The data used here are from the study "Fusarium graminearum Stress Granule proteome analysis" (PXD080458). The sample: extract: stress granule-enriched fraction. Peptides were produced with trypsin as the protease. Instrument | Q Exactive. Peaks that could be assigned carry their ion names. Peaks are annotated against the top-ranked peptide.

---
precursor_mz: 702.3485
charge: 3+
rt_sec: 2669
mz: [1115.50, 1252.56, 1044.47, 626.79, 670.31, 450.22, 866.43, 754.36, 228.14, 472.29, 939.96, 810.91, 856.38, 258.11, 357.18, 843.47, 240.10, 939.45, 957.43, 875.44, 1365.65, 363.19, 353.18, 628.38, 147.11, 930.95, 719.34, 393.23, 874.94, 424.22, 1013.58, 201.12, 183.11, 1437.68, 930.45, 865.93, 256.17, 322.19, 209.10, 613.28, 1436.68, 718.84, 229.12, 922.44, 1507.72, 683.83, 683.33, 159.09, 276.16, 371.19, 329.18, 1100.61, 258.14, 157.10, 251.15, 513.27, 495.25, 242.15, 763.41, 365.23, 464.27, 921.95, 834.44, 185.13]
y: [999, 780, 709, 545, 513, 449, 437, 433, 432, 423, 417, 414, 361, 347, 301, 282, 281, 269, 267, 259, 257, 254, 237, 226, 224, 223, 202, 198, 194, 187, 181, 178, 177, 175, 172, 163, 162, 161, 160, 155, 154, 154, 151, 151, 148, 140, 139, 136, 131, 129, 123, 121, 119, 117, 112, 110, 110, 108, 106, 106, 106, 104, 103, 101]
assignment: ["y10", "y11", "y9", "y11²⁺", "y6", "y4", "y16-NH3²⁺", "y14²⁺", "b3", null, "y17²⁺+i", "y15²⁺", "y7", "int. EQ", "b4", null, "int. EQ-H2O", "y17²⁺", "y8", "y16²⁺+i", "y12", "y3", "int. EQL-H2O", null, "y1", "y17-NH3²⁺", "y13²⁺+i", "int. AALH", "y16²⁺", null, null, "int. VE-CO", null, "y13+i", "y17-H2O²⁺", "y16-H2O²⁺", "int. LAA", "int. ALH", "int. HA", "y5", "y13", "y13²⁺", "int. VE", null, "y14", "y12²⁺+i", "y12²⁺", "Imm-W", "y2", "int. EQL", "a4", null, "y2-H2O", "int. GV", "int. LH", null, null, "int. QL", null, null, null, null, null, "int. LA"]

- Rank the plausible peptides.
  AGVEQLAALHASTWGYSSEK
Confidence in the match: almost certain
Could also be: none

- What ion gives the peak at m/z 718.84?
  m/z 718.84 is y13²⁺: the last 13 residues (ALHASTWGYSSEK), charge 2+.

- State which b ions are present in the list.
  b3 and b4.

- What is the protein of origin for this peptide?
  CHK kinase-like domain-containing protein (MDCFG202_LOCUS518640, A0A9N8WZ03, Gibberella zeae), residues 149 to 168; number of other genes with the same peptide: 1.